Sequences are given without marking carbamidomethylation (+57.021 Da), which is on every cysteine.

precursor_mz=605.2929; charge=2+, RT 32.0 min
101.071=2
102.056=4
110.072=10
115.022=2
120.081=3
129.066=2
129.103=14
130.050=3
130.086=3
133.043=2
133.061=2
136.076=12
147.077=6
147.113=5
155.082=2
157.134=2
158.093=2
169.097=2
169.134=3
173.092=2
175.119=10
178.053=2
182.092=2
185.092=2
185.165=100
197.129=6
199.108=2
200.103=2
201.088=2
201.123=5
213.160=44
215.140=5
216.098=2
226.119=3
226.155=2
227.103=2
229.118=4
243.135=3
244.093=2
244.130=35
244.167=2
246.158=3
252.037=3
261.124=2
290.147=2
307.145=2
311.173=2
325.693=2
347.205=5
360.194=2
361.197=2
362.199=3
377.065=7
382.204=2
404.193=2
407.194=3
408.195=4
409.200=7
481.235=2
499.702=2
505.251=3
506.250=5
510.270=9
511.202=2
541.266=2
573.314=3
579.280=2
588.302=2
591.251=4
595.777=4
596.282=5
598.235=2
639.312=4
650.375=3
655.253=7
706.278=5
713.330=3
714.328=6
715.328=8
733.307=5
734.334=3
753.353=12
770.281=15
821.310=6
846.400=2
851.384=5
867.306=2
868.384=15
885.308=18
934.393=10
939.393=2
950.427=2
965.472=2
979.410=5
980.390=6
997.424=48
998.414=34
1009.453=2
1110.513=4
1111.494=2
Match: VIEDNEYTAR
Chance of being right: 0.99
Modifications: none; Elemental formula: C51H80N14O20; Calculated mass: 1208.5673 Da; Error: +3.2 ppm; Matched intensity: 47%; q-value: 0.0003; Order taken from the database: none
Assigned peaks: 102.056 -> immonium E, 136.076 -> immonium Y, 155.082 -> int TA-18, 158.093 -> y(1)-17, 173.092 -> int TA, 175.119 -> y(1), 185.165 -> a(2), 213.160 -> b(2), 215.140 -> int IE-28, 216.098 -> int NE-28, 243.135 -> int IE, 244.093 -> int NE, 246.158 -> y(2), 347.205 -> y(3), 510.270 -> y(4), 596.282 -> prec-18^2+, 639.312 -> y(5), 753.353 -> y(6), 868.384 -> y(7), 979.410 -> y(8)-18, 980.390 -> y(8)-17, 997.424 -> y(8), 1110.513 -> y(9)

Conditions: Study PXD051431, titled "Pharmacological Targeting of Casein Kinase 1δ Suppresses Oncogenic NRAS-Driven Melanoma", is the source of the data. The sample material stems from Homo sapiens. Conditions of this sample: strain: SK-MEL-103; material: cells; treatment: bait: empty vector (FLAG-S); extract: tandem affinity purification (anti-FLAG then S-protein). Proteolytic enzyme: trypsin. Acquisition details: instrument Q Exactive, fragmentation HCD.